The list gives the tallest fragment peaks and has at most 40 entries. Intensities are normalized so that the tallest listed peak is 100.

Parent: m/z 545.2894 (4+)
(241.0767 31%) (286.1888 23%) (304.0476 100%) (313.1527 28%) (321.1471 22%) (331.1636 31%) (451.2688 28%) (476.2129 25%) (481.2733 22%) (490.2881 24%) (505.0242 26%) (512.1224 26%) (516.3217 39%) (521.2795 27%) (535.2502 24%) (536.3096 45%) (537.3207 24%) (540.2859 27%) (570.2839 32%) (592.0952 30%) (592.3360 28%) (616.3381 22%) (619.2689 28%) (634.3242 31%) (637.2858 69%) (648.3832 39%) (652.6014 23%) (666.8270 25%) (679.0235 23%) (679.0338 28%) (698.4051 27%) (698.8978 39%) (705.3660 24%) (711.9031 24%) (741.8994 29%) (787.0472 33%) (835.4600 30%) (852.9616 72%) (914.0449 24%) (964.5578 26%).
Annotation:
| m/z | ion |
|---|---|
| 536.3096 | y4 |
| 835.4600 | y7 +GEI |
| 852.9616 | y14(2+) |
| 679.0338 | y17(3+) +DSK |
| 637.2858 | b5 |
| 537.3207 | y9-H2O(2+) |
| 619.2689 | b5-H2O |
| 535.2502 | b9-H2O(2+) |
| 313.1527 | internal DSK-H2O |
| 331.1636 | internal DSK |
| 540.2859 | internal KYFT |
Best match: (+42.01)-TDSKYFTTTKKGEIFELK, 0.90
Modifications: acetylation on the N-terminus
Molecular formula: C100H156N22O32
Explained intensity: 32%
Bonds covered: 5 of 17
Protein match: AP-1 complex subunit beta-1 (Ap1b1, O35643)
Taxon: Mus musculus
Precursor neutral mass: 2177.128 Da
Residues whose order the peaks leave open: D2-K4, F6-K11, G12-I14, F15-K18

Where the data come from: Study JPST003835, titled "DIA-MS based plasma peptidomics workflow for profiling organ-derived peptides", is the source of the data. Sample from Mus musculus. Conditions of this sample: material: kidney; extract: endogenous peptide extract. Enzyme field: none; sample not digested. Measured on timsTOF HT.